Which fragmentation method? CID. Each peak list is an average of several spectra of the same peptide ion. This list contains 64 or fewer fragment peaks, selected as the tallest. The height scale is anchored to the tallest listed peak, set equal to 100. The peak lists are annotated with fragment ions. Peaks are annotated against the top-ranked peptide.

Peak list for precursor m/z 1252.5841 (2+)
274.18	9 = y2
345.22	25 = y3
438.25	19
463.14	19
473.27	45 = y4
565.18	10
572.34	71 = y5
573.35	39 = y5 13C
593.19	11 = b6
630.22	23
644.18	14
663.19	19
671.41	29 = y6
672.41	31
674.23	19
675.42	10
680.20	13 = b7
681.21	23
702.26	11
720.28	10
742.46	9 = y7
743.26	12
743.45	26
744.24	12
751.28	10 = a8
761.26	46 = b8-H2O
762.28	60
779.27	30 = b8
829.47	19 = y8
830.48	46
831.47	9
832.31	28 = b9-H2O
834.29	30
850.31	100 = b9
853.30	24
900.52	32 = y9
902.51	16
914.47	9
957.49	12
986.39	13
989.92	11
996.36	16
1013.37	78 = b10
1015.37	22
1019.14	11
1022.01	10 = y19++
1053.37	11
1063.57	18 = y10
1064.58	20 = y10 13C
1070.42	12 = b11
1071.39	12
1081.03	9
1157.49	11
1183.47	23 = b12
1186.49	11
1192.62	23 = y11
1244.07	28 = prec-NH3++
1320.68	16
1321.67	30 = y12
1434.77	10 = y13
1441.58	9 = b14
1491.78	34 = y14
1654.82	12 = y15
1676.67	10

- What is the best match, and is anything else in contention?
  SGDSDMSVAYGIQ(+0.98)EYASAVVQAVR (0.99)

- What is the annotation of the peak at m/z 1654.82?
  For m/z 1654.82, the assignment is y15: the last 15 residues (YGIQEYASAVVQAVR), charge 1+.

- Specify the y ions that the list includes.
  y2, y3, y4, y5, y6, y7, y8, y9, y10, y11, y12, y13, y14, y15 and y19.

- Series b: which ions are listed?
  b6, b7, b8, b9, b10, b11, b12 and b14.